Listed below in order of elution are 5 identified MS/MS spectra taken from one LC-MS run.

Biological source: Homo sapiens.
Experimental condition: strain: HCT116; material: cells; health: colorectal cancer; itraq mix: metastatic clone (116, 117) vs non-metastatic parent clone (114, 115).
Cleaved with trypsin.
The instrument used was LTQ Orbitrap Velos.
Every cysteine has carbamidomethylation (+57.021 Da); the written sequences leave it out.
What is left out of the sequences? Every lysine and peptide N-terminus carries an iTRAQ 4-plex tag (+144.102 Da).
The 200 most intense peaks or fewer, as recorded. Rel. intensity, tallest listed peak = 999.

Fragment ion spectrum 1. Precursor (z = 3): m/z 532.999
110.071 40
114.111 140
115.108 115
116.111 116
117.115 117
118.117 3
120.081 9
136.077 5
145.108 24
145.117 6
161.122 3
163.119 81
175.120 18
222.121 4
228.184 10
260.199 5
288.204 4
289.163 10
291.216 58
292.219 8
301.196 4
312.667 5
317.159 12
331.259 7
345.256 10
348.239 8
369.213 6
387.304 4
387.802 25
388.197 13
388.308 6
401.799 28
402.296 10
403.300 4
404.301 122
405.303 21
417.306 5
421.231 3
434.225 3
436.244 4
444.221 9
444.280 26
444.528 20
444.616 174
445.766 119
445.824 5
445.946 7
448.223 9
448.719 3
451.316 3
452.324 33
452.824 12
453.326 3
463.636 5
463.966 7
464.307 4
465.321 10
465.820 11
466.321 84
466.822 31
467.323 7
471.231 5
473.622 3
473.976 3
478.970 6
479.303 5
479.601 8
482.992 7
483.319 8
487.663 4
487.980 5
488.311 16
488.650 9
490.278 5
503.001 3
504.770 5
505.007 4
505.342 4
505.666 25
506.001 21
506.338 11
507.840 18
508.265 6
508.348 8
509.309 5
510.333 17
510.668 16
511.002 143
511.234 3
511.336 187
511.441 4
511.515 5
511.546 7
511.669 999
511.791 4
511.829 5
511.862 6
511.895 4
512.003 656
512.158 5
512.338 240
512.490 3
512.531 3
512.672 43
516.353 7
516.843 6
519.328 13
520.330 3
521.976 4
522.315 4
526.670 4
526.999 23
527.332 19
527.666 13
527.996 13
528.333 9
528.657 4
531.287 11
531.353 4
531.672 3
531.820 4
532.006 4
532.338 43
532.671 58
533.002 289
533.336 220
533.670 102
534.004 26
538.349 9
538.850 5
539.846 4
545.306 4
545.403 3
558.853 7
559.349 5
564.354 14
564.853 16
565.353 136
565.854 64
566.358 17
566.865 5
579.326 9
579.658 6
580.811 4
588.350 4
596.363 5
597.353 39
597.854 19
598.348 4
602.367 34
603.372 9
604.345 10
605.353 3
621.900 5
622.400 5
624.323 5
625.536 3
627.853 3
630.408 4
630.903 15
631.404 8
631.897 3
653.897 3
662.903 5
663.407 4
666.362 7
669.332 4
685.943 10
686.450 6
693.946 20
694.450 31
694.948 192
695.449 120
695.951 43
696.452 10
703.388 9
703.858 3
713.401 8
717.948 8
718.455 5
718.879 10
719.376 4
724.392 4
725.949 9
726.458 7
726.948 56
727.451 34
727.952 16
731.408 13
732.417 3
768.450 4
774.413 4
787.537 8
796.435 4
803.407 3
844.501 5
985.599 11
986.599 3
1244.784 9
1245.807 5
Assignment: KKLEM(+15.99)DLK (90%)
Modifications: oxidation on M5
Theoretical neutral mass: 1595.9768 Da
Share of listed intensity explained: 43%
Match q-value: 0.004
Source protein: Myosin-9 (MYH9, P35579)
Assigned peaks: tag reporter 114.11, tag reporter 115.11, tag reporter 116.11, tag reporter 117.12, tag reporter M+1 118.12, y1 291.22, y1 M+1 292.22, b2 2+ 345.26, b3 2+ 401.80, y2 404.30, y2 M+1 405.30, b1 417.31, b4 2+ 466.32, b4 2+ M+1 466.82, b4 2+ M+2 467.32, precursor-CH4SO 3+ 511.67, y3 519.33, y3 M+1 520.33, precursor-H2O 3+ 527.00, precursor-H2O 3+ M+1 527.33, precursor-H2O 3+ M+2 527.67, precursor-H2O 3+ M+3 528.00, precursor 3+ 533.00, precursor 3+ M+1 533.34, precursor 3+ M+2 533.67, precursor 3+ M+3 534.00, b6-H2O 2+ 588.35, b6 2+ 597.35, b6 2+ M+1 597.85, y4-CH4SO 602.37, y4-CH4SO M+1 603.37, b7 2+ 653.90, y4 666.36, y5-CH4SO 731.41, y5-CH4SO M+1 732.42

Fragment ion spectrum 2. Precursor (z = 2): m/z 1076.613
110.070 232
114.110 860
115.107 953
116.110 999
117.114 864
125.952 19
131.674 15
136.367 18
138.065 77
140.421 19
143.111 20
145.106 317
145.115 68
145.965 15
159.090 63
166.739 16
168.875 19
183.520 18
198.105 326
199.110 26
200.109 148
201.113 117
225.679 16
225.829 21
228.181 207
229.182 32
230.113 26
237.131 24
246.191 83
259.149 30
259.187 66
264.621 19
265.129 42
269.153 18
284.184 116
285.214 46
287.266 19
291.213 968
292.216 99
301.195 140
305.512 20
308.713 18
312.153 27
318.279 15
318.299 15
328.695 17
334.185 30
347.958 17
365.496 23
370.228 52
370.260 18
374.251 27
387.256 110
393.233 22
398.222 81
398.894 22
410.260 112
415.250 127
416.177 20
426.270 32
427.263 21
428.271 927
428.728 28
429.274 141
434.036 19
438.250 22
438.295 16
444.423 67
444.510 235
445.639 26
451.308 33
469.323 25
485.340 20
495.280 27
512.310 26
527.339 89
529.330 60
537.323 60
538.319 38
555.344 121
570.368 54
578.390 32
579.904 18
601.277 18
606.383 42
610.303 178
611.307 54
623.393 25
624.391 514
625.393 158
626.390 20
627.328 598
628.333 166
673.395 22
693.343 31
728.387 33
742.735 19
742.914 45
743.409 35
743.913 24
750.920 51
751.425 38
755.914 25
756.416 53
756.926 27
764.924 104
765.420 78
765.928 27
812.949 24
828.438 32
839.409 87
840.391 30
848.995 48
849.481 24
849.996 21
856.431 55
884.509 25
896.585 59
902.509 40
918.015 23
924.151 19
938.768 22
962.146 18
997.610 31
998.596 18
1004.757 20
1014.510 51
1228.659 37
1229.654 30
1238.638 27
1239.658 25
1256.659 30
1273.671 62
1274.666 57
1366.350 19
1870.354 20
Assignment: RNPDTQWITKPVHK (90%)
Modifications: only the fixed ones
Theoretical neutral mass: 2151.2278 Da
Share of listed intensity explained: 68%
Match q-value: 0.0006
Source protein: Large ribosomal subunit protein eL15 (RPL15, P61313)
Assigned peaks: immonium H 110.07, tag reporter 114.11, tag reporter 115.11, tag reporter 116.11, tag reporter 117.11, immonium W 159.09, int TQ 230.11, y1 291.21, y1 M+1 292.22, int PVH 334.19, int TK 374.25, a2 387.26, b2-NH3 398.22, y2-H2O 410.26, b2 415.25, y2 428.27, y2 M+1 429.27, int KPV 469.32, b3-NH3 495.28, y3 527.34, int TKPV 570.37, y4-H2O 606.38, b4-NH3 610.30, b4-NH3 M+1 611.31, y4 624.39, y4 M+1 625.39, b4 627.33, b4 M+1 628.33, b10-H2O 2+ 755.91, b10-NH3 2+ 756.42, b10 2+ 764.92, b10 2+ M+1 765.42, b10 2+ M+2 765.93, a6 828.44, b6-NH3 839.41, b6 856.43, y5 896.59, b9-H2O 1238.64

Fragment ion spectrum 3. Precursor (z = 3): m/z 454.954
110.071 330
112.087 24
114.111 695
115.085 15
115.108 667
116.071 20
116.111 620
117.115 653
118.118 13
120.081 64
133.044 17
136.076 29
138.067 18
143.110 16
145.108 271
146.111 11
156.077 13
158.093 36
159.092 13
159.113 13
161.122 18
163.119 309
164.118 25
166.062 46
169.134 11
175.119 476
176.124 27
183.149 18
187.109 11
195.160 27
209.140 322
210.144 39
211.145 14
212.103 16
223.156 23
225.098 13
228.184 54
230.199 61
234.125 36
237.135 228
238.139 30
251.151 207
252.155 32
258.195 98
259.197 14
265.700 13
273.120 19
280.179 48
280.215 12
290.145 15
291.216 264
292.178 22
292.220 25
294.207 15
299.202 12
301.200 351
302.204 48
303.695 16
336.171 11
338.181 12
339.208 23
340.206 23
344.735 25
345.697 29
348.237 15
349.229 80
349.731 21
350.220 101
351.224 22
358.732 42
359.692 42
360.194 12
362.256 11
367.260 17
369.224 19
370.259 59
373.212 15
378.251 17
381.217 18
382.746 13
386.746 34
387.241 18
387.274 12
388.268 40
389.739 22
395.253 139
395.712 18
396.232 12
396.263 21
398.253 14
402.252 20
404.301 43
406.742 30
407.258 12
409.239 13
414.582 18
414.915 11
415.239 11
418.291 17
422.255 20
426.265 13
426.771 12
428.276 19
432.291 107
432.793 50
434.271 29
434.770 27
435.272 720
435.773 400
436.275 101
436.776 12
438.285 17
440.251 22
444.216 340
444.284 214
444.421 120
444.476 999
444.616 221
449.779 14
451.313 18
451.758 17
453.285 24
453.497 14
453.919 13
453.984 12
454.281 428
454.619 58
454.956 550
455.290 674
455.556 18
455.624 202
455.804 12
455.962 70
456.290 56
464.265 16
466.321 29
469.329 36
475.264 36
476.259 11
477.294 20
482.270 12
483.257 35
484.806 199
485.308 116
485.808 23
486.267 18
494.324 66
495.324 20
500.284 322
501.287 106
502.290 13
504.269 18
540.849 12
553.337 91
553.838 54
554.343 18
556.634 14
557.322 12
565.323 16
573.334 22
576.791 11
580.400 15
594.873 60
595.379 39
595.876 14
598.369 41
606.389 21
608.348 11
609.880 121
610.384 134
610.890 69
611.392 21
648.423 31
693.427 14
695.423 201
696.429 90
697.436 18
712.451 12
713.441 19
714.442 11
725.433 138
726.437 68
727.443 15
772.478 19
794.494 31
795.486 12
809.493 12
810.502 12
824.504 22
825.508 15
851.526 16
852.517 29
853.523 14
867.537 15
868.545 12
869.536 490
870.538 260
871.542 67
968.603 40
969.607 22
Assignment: IHVPKPLDR (99%)
Modifications: only the fixed ones
Theoretical neutral mass: 1361.8387 Da
Share of listed intensity explained: 56%
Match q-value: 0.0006
Source protein: Protein O-glucosyltransferase 3 (POGLUT3, Q7Z4H8)
Assigned peaks: immonium H 110.07, immonium R-NH3 112.09, tag reporter 114.11, tag reporter 115.11, tag reporter 116.11, tag reporter 117.12, tag reporter M+1 118.12, y1-NH3 158.09, y1 175.12, y1 M+1 176.12, a1 230.20, b1 258.20, b1 M+1 259.20, y2-NH3 273.12, y2 290.15, a2 367.26, y8 3+ 369.22, y5 2+ 386.75, b2 395.25, y6-H2O 2+ 426.27, y6-H2O 2+ M+1 426.77, b5 2+ 432.29, b5 2+ M+1 432.79, y6 2+ 435.27, y6 2+ M+1 435.77, y6 2+ M+2 436.28, y6 2+ M+3 436.78, precursor 3+ 454.96, precursor 3+ M+1 455.29, precursor 3+ M+2 455.62, precursor 3+ M+3 455.96, int VPK 469.33, y4-H2O 482.27, y4-NH3 483.26, y7 2+ 484.81, y7 2+ M+1 485.31, y7 2+ M+2 485.81, b3 494.32, b3 M+1 495.32, y4 500.28, y4 M+1 501.29, y4 M+2 502.29, y8 2+ 553.34, y8 2+ M+1 553.84, y8 2+ M+2 554.34, int PKPL 580.40, b8 2+ 594.87, b8 2+ M+1 595.38, b8 2+ M+2 595.88, int KPLD 598.37, int HVPK 606.39, int PKPLD 695.42, int PKPLD M+1 696.43, int PKPLD M+2 697.44, y5 772.48, y6-H2O 851.53, y6-NH3 852.52, y6-NH3 M+1 853.52, y6 869.54, y6 M+1 870.54, y6 M+2 871.54, y7 968.60, y7 M+1 969.61

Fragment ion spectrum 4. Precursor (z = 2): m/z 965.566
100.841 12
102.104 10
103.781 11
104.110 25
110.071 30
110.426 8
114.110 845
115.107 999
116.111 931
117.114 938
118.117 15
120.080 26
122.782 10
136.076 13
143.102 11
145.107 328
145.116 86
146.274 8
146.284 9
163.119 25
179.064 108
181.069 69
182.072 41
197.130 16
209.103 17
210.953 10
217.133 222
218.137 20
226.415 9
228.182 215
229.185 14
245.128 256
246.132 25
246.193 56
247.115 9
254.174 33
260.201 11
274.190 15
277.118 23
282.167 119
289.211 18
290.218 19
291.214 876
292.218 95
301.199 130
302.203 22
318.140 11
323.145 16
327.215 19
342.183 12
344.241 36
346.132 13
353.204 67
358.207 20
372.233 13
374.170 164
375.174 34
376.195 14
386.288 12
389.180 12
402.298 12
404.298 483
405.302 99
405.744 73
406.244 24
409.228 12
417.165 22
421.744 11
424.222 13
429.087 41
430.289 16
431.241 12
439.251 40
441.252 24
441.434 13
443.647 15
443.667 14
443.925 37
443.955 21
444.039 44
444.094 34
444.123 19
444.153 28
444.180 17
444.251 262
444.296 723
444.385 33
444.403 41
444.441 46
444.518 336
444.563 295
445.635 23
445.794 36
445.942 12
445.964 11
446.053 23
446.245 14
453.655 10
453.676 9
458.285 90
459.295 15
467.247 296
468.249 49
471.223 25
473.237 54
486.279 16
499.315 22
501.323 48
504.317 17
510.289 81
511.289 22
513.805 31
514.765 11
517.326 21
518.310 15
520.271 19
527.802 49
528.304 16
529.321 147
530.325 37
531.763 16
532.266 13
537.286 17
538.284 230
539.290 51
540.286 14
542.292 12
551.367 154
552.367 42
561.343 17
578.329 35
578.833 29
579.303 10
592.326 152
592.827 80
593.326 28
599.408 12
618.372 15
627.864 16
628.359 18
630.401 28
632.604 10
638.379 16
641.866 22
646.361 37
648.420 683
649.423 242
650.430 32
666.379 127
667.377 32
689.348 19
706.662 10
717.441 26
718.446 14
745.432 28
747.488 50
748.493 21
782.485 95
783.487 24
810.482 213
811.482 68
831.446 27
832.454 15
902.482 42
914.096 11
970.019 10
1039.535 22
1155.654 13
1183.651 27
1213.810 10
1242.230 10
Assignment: HANAKPFEVPFLK (99%)
Modifications: only the fixed ones
Theoretical neutral mass: 1929.1202 Da
Share of listed intensity explained: 67%
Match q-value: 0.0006
Source protein: ADP-sugar pyrophosphatase (NUDT5, Q9UKK9)
Assigned peaks: immonium H 110.07, tag reporter 114.11, tag reporter 115.11, tag reporter 116.11, tag reporter 117.11, tag reporter M+1 118.12, immonium F 120.08, int VP 197.13, int PF-CO 217.13, int PF-CO M+1 218.14, int PF 245.13, int PF M+1 246.13, a1 254.17, y1-NH3 274.19, int FE 277.12, b1 282.17, y1 291.21, y1 M+1 292.22, int AK 344.24, b2 353.20, int PFE 374.17, int PFE M+1 375.17, y2-H2O 386.29, y2 404.30, y2 M+1 405.30, a3 439.25, int NAK 458.29, b3 467.25, b3 M+1 468.25, int PFEV 473.24, a4 510.29, a4 M+1 511.29, int KPF 517.33, b4-H2O 520.27, b7 2+ 527.80, b7 2+ M+1 528.30, int ANAK 529.32, int ANAK M+1 530.33, b4 538.28, b4 M+1 539.29, y3 551.37, y3 M+1 552.37, b8 2+ 592.33, b8 2+ M+1 592.83, b8 2+ M+2 593.33, b9 2+ 641.87, y4 648.42, y4 M+1 649.42, y4 M+2 650.43, y5 747.49, y5 M+1 748.49, a5 782.49, a5 M+1 783.49, b5 810.48, b5 M+1 811.48, a8 1155.65, b8 1183.65

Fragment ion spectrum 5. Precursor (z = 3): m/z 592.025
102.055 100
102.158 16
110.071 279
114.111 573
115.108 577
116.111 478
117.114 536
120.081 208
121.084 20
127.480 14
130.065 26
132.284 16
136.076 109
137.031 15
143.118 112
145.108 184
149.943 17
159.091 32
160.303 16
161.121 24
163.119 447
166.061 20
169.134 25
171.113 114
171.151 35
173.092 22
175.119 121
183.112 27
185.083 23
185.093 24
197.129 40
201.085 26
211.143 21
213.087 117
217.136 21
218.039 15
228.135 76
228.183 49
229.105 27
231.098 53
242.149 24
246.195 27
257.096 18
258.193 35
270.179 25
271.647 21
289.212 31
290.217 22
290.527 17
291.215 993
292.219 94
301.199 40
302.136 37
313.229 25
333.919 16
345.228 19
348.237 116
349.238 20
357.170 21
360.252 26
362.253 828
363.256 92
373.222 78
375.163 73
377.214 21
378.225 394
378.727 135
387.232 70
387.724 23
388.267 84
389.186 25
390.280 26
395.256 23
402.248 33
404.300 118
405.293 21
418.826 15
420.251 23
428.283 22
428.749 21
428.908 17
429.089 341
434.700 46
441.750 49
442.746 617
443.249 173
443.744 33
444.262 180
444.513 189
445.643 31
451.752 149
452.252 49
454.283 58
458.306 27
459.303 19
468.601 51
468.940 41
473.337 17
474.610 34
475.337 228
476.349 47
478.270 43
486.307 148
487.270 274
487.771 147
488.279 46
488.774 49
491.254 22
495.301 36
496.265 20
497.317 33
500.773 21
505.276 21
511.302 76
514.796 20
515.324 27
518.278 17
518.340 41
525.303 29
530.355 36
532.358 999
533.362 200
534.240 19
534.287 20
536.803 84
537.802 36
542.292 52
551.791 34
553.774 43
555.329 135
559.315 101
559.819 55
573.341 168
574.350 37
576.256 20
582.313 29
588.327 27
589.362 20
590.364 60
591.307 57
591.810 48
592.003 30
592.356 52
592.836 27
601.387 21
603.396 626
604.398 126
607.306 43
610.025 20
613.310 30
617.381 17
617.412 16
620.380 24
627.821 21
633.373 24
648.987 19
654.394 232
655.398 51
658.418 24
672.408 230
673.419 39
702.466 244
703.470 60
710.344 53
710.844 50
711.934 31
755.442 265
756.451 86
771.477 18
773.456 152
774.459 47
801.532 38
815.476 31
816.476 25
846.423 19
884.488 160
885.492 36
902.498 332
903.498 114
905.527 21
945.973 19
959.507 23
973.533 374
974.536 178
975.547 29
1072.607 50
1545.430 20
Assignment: LDLSVTEAVVAGIAK (99%)
Modifications: only the fixed ones
Theoretical neutral mass: 1773.0491 Da
Share of listed intensity explained: 56%
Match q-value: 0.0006
Source protein: Trifunctional purine biosynthetic protein adenosine-3 (GART, P22102)
Assigned peaks: immonium E 102.06, tag reporter 114.11, tag reporter 115.11, tag reporter 116.11, tag reporter 117.11, int AV-CO 143.12, int AV 171.11, int TE-H2O 213.09, int VAG 228.14, int TE 231.10, int AGI 242.15, b1 258.19, y1 291.22, y1 M+1 292.22, int TEA 302.14, a2 345.23, y2 362.25, y2 M+1 363.26, b2 373.22, a3 458.31, y3 475.34, b3 486.31, y4 532.36, y4 M+1 533.36, b4-H2O 555.33, b4 573.34, y5 603.40, y5 M+1 604.40, b5-H2O 654.39, b5-H2O M+1 655.40, b5 672.41, y6 702.47, y6 M+1 703.47, b6-H2O 755.44, b6-H2O M+1 756.45, b6 773.46, b6 M+1 774.46, y7 801.53, b7-H2O 884.49, b7-H2O M+1 885.49, b7 902.50, b7 M+1 903.50, b8 973.53, b8 M+1 974.54, b8 M+2 975.55, b9 1072.61